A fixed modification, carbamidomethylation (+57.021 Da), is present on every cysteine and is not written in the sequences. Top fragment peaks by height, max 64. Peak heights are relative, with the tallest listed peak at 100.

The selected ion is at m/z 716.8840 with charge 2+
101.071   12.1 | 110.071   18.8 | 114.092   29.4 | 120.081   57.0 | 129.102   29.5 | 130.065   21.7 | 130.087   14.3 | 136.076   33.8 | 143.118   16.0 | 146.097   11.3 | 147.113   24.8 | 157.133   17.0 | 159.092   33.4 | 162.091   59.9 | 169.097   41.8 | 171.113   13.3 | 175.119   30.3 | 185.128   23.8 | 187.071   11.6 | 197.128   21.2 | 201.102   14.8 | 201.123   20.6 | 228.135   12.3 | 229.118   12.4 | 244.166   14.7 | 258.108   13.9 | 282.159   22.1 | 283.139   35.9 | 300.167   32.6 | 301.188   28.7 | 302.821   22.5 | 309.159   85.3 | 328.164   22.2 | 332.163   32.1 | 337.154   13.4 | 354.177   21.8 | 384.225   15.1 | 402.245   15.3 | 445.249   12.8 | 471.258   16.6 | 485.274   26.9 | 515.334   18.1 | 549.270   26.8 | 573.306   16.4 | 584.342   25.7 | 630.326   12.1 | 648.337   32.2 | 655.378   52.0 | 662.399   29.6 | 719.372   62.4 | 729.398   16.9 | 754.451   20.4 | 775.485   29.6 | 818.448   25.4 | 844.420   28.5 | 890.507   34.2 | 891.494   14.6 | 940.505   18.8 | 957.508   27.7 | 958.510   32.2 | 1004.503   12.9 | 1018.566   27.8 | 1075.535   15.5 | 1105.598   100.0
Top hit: (+42.01)-VWSQDLFLQVR
Match confidence: 0.80
Precursor neutral mass: 1431.753 Da
Fragment annotation: 175.119 [y1+], 402.245 [y3+], 515.334 [y4+], 662.399 [y5+], 775.485 [y6+], 890.507 [y7+], 1018.566 [y8+], 1105.598 [y9+], 328.164 [b2+], 114.092 [a1+], 300.167 [a2+], 101.071 [imm Q], 120.081 [imm F], 159.092 [imm W]

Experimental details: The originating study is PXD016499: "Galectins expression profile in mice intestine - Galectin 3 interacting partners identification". Source species: Mus musculus. For digestion, trypsin was used. Fragmentation technique: HCD.